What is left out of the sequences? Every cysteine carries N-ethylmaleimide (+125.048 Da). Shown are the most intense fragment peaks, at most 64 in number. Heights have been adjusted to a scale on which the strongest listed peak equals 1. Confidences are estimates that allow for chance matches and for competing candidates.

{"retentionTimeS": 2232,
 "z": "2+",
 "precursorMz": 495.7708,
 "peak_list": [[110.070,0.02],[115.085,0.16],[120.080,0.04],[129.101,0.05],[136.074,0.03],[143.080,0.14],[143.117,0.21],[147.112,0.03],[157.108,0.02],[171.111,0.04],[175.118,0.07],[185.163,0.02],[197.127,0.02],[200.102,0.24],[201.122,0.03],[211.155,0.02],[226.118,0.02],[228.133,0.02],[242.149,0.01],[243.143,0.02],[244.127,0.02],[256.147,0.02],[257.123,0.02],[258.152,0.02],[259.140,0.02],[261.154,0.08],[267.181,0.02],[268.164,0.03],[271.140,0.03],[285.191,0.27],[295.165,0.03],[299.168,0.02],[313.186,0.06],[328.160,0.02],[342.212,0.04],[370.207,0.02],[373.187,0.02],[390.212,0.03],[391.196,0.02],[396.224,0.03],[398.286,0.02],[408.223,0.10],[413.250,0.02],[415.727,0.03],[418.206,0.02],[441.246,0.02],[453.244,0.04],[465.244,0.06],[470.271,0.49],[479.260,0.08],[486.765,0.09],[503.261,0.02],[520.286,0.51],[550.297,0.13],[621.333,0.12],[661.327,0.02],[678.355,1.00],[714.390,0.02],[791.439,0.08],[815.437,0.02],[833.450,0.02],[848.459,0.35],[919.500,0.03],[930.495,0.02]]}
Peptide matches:
1. AAGIGAAAFNK 0.99
Modifications: none
Monoisotopic mass: 989.5294 Da
Mass error: -2.4 ppm
Explained intensity: 68%
Bond coverage: 10 of 10
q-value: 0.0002
Neutral mass: 989.527 Da
Stretches of unproven order: none
Peak identities: 678.355 is y7 | 848.459 is y9 | 285.191 is a4 | 200.102 is b3 | 143.117 is internal GI-CO | 115.085 is a2 | 143.080 is b2 | 550.297 is y5 | 621.333 is y6 | 408.223 is y3 | 486.765 is parent-H2O^2+ | 261.154 is y2 | 479.260 is y4 | 791.439 is y8 | 313.186 is b4 | 129.101 is y1-H2O | 120.080 is immonium F | 171.111 is internal GI | 342.212 is a5 | 271.140 is internal GAAA | 390.212 is y3-H2O | 396.224 is y8^2+ | 147.112 is y1 | 919.500 is y10 | 413.250 is a6 | 370.207 is b5 | 299.168 is internal AGIG | 228.133 is internal GIG | 244.127 is y2-NH3 | 661.327 is y7-NH3 | 441.246 is b6 | 243.143 is y2-H2O | 391.196 is y3-NH3 | 242.149 is internal AGI

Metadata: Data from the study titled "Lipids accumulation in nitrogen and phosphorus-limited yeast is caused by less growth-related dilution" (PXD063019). Species listed for the study: Yarrowia lipolytica and Rhodotorula toruloides. Proteins were proteolysed with trypsin. Fragmentation technique: HCD.